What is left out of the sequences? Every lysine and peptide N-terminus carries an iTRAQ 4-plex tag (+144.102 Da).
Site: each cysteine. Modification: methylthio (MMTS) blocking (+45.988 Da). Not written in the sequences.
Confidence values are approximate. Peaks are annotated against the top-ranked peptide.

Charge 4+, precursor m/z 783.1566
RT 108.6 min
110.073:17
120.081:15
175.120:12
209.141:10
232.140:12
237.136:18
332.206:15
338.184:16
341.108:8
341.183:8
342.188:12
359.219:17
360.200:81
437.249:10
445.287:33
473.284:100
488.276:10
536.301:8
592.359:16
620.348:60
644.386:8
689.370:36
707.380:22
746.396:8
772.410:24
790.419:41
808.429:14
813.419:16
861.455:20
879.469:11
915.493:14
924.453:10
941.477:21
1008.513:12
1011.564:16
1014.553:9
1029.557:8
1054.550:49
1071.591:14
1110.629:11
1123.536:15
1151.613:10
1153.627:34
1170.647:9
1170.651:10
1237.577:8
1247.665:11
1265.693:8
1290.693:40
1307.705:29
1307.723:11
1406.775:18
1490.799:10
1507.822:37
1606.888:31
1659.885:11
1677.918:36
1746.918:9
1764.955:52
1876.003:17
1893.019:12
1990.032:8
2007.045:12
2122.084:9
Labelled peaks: 473.284 [b3], 360.200 [b2], 620.348 [b4], 1764.955 [y16], 1054.550 [y9-NH3], 790.419 [b6-H2O], 1290.693 [y11-NH3], 1507.822 [y13], 689.370 [b5-H2O], 1677.918 [y15], 1153.627 [y10-NH3], 445.287 [a3], 1606.888 [y14], 707.380 [b5], 941.477 [y8-NH3], 861.455 [b7-H2O], 237.136 [int. VH], 1406.775 [y12], 1876.003 [y17-NH3], 110.073 [H immonium], 813.419 [y7-NH3], 120.081 [F immonium], 1123.536 [b9], 332.206 [a2], 808.429 [b6], 1071.591 [y9], 342.188 [b2-H2O], 1008.513 [b8], 1893.019 [y17], 2007.045 [y18], 232.140 [b1], 175.120 [y1], 879.469 [b7], 1307.723 [y11], 488.276 [y4], 437.249 [int. VTVH], 924.453 [b24³⁺], 1490.799 [y13-NH3], 1170.651 [y10], 1746.918 [y16-H2O], 2122.084 [y19], 536.301 [y9²⁺], 644.386 [y5], 1237.577 [b10], 1990.032 [y18-NH3]
Top hit: SQIFSTAEDNQSAVTVHVLQGERELAR
Estimated confidence: very high
Modifications: only the fixed ones
Theoretical neutral mass: 3128.5972 Da
Error: +0.0 ppm
Bonds covered: 22 of 26
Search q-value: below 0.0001
Protein: Chaperone protein DnaK (dnaK, B5ENA3)
Residues: 423-449
Neutral mass: 3128.597 Da
Stretches of unproven order: L19-E22, L25-A26

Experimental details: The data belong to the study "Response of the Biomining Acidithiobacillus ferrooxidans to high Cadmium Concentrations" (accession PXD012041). Source organism: Acidithiobacillus ferrooxidans ATCC 53993. Experimental condition: strain: ATCC 53993; material: cells; itraq mix: control (114), adapted to 100 mM CdSO4 (115), 60 min shock in 75 mM CdSO4 (116). The enzyme used for digestion was trypsin. What were the spectra measured on? TripleTOF 5600.